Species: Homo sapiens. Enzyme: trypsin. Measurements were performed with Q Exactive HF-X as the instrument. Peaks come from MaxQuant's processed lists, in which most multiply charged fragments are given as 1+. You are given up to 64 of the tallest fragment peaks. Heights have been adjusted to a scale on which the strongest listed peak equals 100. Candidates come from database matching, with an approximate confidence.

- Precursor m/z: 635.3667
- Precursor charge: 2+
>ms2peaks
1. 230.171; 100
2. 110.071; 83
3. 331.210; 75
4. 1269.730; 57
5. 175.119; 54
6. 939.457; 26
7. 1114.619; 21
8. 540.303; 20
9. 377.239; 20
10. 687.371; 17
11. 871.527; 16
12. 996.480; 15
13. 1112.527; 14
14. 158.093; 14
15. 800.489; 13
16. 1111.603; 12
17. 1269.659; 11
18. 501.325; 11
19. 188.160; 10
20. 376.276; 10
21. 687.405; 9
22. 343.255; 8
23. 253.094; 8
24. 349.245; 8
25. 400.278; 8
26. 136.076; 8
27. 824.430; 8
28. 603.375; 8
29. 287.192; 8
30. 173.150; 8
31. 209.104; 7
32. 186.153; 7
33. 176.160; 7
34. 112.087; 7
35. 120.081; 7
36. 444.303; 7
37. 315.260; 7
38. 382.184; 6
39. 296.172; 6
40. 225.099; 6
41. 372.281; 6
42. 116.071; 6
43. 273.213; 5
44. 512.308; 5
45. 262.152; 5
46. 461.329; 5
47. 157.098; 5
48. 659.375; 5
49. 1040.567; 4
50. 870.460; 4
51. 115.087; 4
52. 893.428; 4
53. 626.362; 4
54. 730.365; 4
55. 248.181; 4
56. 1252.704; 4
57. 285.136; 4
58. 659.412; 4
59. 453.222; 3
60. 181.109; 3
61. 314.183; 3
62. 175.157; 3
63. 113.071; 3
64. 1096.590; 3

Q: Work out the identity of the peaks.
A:
immonium H 110.071
immonium R-NH3 112.087
y1-NH3 158.093
y1 175.119
cleaved tag 230.171
y2 262.152
b1 287.192
a2 372.281
y3-NH3 382.184
b2 400.278
y4-NH3 453.222
b3 501.325
precursor-H2O^2 626.362
a4 659.412
b4 687.405
b5 800.489
y7 870.460
b6 871.527
precursor 1269.730

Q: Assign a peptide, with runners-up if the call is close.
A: {"(+229.16)-GLTWIAHSR": "99%"}

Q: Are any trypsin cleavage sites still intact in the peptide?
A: None were missed.

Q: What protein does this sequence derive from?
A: Pogo transposable element with ZNF domain (POGZ, Q7Z3K3), residues 849 to 857.

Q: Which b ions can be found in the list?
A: b1, b2, b3, b4, b5 and b6.